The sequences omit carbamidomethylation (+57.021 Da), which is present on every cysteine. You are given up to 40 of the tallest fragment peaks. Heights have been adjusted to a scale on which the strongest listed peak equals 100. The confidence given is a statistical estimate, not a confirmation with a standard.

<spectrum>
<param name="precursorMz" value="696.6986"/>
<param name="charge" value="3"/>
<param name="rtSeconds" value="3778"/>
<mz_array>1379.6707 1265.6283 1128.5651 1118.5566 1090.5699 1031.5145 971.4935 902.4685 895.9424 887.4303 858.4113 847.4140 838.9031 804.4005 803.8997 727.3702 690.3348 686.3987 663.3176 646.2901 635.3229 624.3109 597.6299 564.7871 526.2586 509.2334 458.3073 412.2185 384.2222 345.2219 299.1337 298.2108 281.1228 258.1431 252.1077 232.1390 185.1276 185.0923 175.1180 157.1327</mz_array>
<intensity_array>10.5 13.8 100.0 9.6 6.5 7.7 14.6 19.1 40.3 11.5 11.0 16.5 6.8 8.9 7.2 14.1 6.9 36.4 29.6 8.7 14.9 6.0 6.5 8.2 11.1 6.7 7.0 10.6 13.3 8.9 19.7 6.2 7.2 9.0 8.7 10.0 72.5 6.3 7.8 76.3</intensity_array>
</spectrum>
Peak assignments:
157.1327	a2
175.1180	y1
185.0923	internal PS
185.1276	b2
232.1390	y2
252.1077	internal NH
281.1228	internal PSN-H2O
298.2108	b3
299.1337	internal PSN
345.2219	y3
412.2185	internal IPSN
458.3073	y4
526.2586	internal PSNIN
564.7871	y10^2+
597.6299	y16^3+
624.3109	y11-H2O^2+
635.3229	y17^3+
663.3176	internal PSNINH
686.3987	y6
690.3348	y12^2+
803.8997	y14^2+
804.4005	y14^2+ isotope
838.9031	y15-NH3^2+
847.4140	y15^2+
887.4303	y16-NH3^2+
895.9424	y16^2+
902.4685	y8
1031.5145	y9
1128.5651	y10
1265.6283	y11
1379.6707	y12
Call: AIIPSNINHPESEPMIIGR
Match confidence: almost certain
Chemical formula: C91H150N26O28S
Matched intensity: 87%
Backbone bonds with an ion: 14 of 18
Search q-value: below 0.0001
Order not fixed by the main ion series: A1-I2, N6-I7, S12-E13, P14-M15
Further peaks fit a co-eluting peptide: DRVLQDMLFQK, charge 2, m/z 696.87; its peaks: b6 727.3702, b7 858.4113, b8 971.4935, b9 1118.5566

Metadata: The sample analysed here came from Nitrospira moscoviensis. Conditions of this sample: run type: fraction series; strain: M-1; genome: NZ_CP011801.1; material: cells; medium: NOB mineral salts medium with nitrite; setting: membrane bioreactor, steady state; extract: soluble protein fraction, high pH reversed-phase fractionated; fraction: high pH fraction 6. Proteolysis was carried out with trypsin. The instrument was Q Exactive.